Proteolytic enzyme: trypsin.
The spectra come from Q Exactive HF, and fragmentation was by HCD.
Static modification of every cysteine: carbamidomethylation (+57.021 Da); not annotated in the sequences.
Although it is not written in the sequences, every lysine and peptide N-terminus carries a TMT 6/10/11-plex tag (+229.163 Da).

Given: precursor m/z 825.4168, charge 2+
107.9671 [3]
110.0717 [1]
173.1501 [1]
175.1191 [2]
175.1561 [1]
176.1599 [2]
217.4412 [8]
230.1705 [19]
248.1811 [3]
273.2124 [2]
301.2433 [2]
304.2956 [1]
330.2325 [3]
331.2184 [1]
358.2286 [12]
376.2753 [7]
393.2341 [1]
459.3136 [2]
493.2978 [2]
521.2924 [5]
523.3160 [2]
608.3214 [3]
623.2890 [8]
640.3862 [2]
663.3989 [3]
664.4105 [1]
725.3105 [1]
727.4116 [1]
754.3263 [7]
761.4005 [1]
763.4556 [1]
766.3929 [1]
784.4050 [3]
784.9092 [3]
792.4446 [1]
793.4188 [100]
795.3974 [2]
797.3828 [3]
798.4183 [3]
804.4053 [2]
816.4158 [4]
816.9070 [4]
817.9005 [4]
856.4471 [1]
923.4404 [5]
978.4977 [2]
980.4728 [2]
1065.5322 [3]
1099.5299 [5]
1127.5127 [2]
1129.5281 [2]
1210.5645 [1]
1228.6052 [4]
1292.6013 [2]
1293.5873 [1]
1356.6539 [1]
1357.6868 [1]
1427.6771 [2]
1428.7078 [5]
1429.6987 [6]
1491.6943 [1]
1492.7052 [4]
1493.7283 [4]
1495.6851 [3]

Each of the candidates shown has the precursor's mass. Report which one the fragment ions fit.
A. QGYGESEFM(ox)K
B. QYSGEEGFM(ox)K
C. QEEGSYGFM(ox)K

Option B. b and y ions that find a matching peak: 5 for A, 11 for B and 7 for C.

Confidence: near certain
Annotated peaks: 376.2753 [y1], 523.3160 [y2], 727.4116 [y4], 856.4471 [y5], 1129.5281 [y8], 1292.6013 [y9], 358.2286 [b1], 521.2924 [b2], 608.3214 [b3], 923.4404 [b6], 1127.5127 [b8], 459.3136 [y2-CH4SO], 663.3989 [y4-CH4SO], 792.4446 [y5-CH4SO], 1228.6052 [y9-CH4SO], 1210.5645 [b9-CH4SO], 330.2325 [a1], 493.2978 [a2], 1099.5299 [a8], 793.4188 [parent-CH4SO++], 816.4158 [parent-H2O++], 816.9070 [parent-NH3++], 230.1705 [intact tag]